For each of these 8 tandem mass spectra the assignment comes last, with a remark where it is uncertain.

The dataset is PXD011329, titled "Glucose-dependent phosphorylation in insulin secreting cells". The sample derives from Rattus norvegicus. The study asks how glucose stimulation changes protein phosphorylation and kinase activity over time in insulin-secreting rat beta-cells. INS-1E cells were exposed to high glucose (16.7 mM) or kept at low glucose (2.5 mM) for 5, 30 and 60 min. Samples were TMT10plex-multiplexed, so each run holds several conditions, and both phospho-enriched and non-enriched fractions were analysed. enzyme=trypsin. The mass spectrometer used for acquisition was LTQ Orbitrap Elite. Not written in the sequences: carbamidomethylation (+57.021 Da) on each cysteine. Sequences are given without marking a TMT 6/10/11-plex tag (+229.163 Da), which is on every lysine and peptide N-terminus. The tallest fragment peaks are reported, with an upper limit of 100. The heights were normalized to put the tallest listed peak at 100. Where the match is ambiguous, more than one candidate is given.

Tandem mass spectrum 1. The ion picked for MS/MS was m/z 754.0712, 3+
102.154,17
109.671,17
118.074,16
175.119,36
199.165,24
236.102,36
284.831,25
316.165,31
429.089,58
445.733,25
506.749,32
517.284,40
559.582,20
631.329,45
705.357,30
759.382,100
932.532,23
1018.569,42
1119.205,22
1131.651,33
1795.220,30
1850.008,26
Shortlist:
1. ESANQPSSVLSLLQSVSER, 90%
Assignments: y1+ at 175.12 | b3+ at 517.28 | b4+ at 631.33 | y6+ at 705.36 | b5+ at 759.38 | y9+ at 1018.57 | y10+ at 1131.65

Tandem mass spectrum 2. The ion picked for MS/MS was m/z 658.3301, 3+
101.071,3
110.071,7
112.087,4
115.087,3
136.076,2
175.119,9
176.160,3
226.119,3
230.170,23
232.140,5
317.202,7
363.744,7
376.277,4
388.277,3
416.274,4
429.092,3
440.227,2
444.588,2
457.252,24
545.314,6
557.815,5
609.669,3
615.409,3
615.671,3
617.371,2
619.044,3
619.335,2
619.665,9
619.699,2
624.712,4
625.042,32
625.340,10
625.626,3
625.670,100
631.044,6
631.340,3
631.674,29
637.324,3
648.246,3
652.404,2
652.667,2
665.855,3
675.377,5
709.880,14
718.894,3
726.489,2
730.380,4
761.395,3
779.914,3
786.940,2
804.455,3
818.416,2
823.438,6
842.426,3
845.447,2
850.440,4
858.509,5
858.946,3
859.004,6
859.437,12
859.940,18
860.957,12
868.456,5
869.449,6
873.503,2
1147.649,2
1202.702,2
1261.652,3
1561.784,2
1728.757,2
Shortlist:
1. SVESEGSSKS[Phospho]PQGR, 90%
Assignments: imm. Q at 101.07 | imm. R-NH3 at 112.09 | y1+ at 175.12 | int(PQ) at 226.12 | cleaved tag at 230.17 | y2+ at 232.14 | b1+ at 317.20 | a2+ at 388.28 | b2+ at 416.27 | y4-NH3+ at 440.23 | y4+ at 457.25 | b3+ at 545.31 | y9-H3PO4++ at 557.82 | p-H3PO4+++ at 625.67 | y11-H3PO4++ at 665.86 | b9++ at 675.38 | b10-H3PO4++ at 709.88 | y12-H3PO4++ at 730.38 | b5+ at 761.40 | y13-H3PO4++ at 779.91 | b6+ at 818.42

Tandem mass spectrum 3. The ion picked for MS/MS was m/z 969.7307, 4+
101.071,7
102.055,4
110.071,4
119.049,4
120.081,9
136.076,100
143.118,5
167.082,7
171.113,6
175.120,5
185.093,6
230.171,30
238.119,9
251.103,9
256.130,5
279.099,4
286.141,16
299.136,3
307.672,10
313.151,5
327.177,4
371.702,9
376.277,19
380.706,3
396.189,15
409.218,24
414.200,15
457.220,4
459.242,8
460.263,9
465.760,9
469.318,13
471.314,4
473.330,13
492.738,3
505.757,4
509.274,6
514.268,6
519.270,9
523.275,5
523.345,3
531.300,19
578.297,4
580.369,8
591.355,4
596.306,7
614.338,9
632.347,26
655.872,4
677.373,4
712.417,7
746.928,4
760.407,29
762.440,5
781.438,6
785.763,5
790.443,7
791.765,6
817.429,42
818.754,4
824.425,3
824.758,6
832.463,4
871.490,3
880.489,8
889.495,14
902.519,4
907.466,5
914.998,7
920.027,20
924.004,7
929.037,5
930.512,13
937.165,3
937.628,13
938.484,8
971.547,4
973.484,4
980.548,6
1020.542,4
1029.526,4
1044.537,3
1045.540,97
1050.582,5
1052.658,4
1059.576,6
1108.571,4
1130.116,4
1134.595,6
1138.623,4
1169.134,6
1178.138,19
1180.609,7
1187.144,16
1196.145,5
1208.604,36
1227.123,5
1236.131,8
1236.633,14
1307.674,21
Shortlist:
1. TEATQGLDYVPSAGTIS[Phospho]PTSS[Phospho]LEEDKGFK, 80%
2. TEATQGLDYVPSAGTIS[Phospho]PTS[Phospho]SLEEDKGFK, 10%
Positional isomers that this scan does not fully resolve.
Assignments (best match): imm. Q at 101.07 | imm. E at 102.06 | imm. F at 120.08 | imm. Y at 136.08 | int(GL-CO) at 143.12 | int(PS-H2O) at 167.08 | int(GL) at 171.11 | int(PS) at 185.09 | cleaved tag at 230.17 | int(PSA-H2O) at 238.12 | int(DY-CO) at 251.10 | int(PSA) at 256.13 | int(DY) at 279.10 | int(GLD) at 286.14 | int(PSAG) at 313.15 | y1+ at 376.28 | int(QGLD) at 414.20 | b2+ at 460.26 | y4++ at 469.32 | y2+ at 523.35 | b3+ at 531.30 | y3+ at 580.37 | y6++ at 591.36 | b4-H2O+ at 614.34 | b4+ at 632.35 | y7++ at 655.87 | y8++ at 712.42 | y9-H3PO4++ at 746.93 | b5+ at 760.41 | y10-H3PO4++ at 790.44 | b6+ at 817.43 | y12-H3PO4++ at 889.50 | a7+ at 902.52 | b7+ at 930.51 | y4+ at 937.63 | y12++ at 938.48 | b8+ at 1045.54 | y5+ at 1052.66 | y16-H3PO4++ at 1108.57 | a9+ at 1180.61 | b9+ at 1208.60 | y19-H3PO4++ at 1236.13 | y19-H3PO4++ 13C at 1236.63 | b10+ at 1307.67

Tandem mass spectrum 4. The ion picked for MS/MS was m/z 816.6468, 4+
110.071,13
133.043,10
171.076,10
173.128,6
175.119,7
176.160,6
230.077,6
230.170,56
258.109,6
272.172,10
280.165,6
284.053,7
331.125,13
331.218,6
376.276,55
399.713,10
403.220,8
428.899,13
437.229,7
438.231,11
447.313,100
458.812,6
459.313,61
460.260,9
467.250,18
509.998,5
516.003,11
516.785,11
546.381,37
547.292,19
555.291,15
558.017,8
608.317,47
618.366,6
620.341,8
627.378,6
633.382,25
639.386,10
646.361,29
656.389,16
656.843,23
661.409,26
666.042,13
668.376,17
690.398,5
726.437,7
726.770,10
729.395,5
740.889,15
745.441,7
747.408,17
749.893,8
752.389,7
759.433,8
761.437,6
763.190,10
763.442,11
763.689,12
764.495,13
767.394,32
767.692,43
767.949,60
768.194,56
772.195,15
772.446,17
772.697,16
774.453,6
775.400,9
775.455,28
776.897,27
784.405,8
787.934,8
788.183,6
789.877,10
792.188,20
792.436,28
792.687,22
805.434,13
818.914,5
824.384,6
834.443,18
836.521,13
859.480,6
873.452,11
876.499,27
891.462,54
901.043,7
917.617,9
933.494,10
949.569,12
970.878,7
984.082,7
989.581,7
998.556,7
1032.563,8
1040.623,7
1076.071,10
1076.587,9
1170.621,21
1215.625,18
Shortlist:
1. GMHIHQVGGS[Phospho]PPASSTSSCSLTNDVAK, 99%
Assignments: imm. H at 110.07 | imm. C(cam) at 133.04 | cleaved tag at 230.17 | int(TND) at 331.13 | y1+ at 376.28 | b5++ at 403.22 | y2+ at 447.31 | b6++ at 467.25 | b7++ at 516.79 | y3+ at 546.38 | b3+ at 555.29 | b10-H3PO4++ at 608.32 | b11-H3PO4++ at 656.84 | y4+ at 661.41 | b4+ at 668.38 | b13-H3PO4++ at 740.89 | y5+ at 775.46 | b14-H3PO4++ at 784.41 | b13++ at 789.88 | b5+ at 805.43 | b14-H2O++ at 824.38 | y6-NH3+ at 859.48 | y6+ at 876.50 | b6+ at 933.49 | y7+ at 989.58 | b7+ at 1032.56 | b10-H3PO4+ at 1215.63

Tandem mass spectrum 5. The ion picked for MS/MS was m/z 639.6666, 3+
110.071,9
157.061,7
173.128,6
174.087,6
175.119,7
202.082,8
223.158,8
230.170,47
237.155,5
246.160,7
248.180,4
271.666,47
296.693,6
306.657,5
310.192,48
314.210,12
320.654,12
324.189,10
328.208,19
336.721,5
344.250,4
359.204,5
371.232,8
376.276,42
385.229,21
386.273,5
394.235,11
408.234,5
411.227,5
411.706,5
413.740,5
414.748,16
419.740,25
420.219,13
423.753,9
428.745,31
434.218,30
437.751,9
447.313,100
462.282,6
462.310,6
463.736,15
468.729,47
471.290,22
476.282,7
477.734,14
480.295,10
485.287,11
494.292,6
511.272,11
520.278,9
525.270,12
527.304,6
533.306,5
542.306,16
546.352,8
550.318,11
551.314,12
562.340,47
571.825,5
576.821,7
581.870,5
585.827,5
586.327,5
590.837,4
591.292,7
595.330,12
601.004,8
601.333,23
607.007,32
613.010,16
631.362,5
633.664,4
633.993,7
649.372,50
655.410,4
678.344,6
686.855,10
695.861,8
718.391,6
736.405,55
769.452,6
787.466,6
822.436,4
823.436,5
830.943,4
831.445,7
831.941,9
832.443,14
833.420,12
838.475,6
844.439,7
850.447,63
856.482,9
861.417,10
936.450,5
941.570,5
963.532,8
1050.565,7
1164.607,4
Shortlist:
1. RSS[Phospho]LNSINSSDAK, 90%
2. RS[Phospho]SLNSINSSDAK, 10%
Positional isomers that this scan does not fully resolve.
Assignments (best match): int(NS-CO) at 174.09 | int(NS) at 202.08 | cleaved tag at 230.17 | b2++ at 237.16 | b3-H3PO4++ at 271.67 | b3++ at 320.65 | b4-H3PO4++ at 328.21 | y1+ at 376.28 | b5-H3PO4++ at 385.23 | b1+ at 386.27 | b6-H3PO4++ at 428.75 | b5++ at 434.22 | y2+ at 447.31 | b6-H2O++ at 468.73 | b6++ at 477.73 | b7-H3PO4++ at 485.29 | b7-H2O++ at 525.27 | b8-H3PO4++ at 542.31 | y3+ at 562.34 | b9-H3PO4++ at 585.83 | b9-H3PO4++ 13C at 586.33 | b8++ at 591.29 | p-H3PO4+++ at 607.01 | y4-H2O+ at 631.36 | p-H2O+++ at 633.66 | p-NH3+++ at 633.99 | y4+ at 649.37 | b4-H3PO4+ at 655.41 | b11-H3PO4++ at 686.86 | y5-H2O+ at 718.39 | y5+ at 736.41 | b5-H3PO4+ at 769.45 | y6-H2O+ at 832.44 | y6-NH3+ at 833.42 | y6+ at 850.45 | b6-H3PO4+ at 856.48 | b6-H2O+ at 936.45 | y7+ at 963.53 | y8+ at 1050.57 | y9+ at 1164.61

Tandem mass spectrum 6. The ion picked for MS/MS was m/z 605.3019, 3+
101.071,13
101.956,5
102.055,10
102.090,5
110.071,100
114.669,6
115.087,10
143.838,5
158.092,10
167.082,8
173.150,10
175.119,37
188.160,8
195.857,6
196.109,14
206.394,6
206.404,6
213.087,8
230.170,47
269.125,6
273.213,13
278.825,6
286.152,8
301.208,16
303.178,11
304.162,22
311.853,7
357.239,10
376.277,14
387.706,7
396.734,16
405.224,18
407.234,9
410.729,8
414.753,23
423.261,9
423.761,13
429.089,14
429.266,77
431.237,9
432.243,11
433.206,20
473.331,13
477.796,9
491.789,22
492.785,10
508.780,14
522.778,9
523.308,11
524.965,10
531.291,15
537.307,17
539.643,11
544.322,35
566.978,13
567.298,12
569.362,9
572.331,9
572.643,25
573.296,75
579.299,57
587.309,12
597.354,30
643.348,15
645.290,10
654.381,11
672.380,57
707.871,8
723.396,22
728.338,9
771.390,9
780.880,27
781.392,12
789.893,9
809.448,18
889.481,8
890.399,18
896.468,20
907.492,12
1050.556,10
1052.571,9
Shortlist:
1. AQPAGS[Phospho]PSHQIQQR, 99%
Assignments: imm. Q at 101.07 | imm. H at 110.07 | y1-NH3+ at 158.09 | y1+ at 175.12 | cleaved tag at 230.17 | a1+ at 273.21 | y2-NH3+ at 286.15 | b1+ at 301.21 | y2+ at 303.18 | y6++ at 405.22 | b2+ at 429.27 | y3+ at 431.24 | b9-H3PO4++ at 522.78 | y4+ at 544.32 | a4+ at 569.36 | p-H3PO4+++ at 572.64 | b4+ at 597.35 | b11-H3PO4++ at 643.35 | b5+ at 654.38 | y5+ at 672.38 | b6-H3PO4+ at 723.40 | y6+ at 809.45 | y7+ at 896.47 | b8-H3PO4+ at 907.49

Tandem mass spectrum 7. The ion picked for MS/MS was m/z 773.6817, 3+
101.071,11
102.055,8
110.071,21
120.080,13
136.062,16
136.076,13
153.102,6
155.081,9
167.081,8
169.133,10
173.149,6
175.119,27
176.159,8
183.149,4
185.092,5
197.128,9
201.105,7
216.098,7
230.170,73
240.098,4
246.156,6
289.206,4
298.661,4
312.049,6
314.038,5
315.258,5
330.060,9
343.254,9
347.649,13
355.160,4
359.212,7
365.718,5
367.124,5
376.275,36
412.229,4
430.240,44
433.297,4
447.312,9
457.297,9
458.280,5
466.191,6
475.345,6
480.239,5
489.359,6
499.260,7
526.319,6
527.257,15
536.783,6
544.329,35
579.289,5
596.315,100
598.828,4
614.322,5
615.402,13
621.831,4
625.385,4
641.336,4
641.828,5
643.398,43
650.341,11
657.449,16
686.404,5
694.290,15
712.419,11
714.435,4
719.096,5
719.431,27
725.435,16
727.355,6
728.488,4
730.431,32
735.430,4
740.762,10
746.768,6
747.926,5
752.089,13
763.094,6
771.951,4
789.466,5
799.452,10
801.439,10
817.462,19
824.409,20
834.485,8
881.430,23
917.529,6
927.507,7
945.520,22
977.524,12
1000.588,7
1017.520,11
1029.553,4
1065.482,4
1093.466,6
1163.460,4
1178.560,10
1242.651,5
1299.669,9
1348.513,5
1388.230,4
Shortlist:
1. INSVSSQLS[Phospho]DGPMPS[Phospho]PSAR, 98%
Assignments: imm. Q at 101.07 | int(GP) at 155.08 | int(PS-H2O) at 167.08 | y1+ at 175.12 | int(PS) at 185.09 | int(SQ) at 216.10 | cleaved tag at 230.17 | y2+ at 246.16 | y6-H3PO4++ at 298.66 | a1+ at 315.26 | b1+ at 343.25 | y6++ at 347.65 | y4-H2O+ at 412.23 | y4+ at 430.24 | b2+ at 457.30 | y5-H3PO4+ at 499.26 | b3-H2O+ at 526.32 | b3+ at 544.33 | y6-H3PO4+ at 596.32 | a4+ at 615.40 | b4-H2O+ at 625.39 | b4+ at 643.40 | y6+ at 694.29 | b5-H2O+ at 712.42 | y7-H3PO4+ at 727.36 | b5+ at 730.43 | a6+ at 789.47 | b6-H2O+ at 799.45 | b6+ at 817.46 | y8-H3PO4+ at 824.41 | y9-H3PO4+ at 881.43 | a7+ at 917.53 | b7-H2O+ at 927.51 | b7+ at 945.52 | y11-H3PO4+ at 1163.46 | b10-H3PO4+ at 1242.65 | b11-H3PO4+ at 1299.67

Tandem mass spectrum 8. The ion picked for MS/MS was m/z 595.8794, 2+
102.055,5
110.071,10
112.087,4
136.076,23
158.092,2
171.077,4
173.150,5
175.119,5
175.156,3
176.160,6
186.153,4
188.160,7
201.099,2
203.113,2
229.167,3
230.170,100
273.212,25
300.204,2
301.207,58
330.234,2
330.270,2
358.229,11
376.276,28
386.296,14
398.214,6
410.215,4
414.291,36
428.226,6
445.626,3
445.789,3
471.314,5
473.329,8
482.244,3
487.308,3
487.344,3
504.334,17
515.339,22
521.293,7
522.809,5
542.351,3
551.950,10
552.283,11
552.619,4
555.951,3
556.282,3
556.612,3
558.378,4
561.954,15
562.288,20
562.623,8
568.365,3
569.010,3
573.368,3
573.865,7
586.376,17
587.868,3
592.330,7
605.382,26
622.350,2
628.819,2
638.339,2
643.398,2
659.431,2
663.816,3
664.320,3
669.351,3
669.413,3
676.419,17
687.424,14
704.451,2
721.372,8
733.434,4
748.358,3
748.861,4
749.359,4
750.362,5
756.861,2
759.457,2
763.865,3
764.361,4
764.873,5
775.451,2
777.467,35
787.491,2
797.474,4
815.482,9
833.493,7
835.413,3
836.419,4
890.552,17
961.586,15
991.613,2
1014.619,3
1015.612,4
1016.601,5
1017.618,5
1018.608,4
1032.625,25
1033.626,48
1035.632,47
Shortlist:
1. ALQTATK, 40%
2. something unlisted, 60%
Assignments: cleaved tag at 230.17 | a1+ at 273.21 | b1+ at 301.21 | y1+ at 376.28 | a2+ at 386.30 | b2+ at 414.29 | b3+ at 542.35 | b4+ at 643.40 | y5-H2O+ at 759.46 | y5+ at 777.47 | a6+ at 787.49 | b6-H2O+ at 797.47 | b6+ at 815.48 | y6+ at 890.55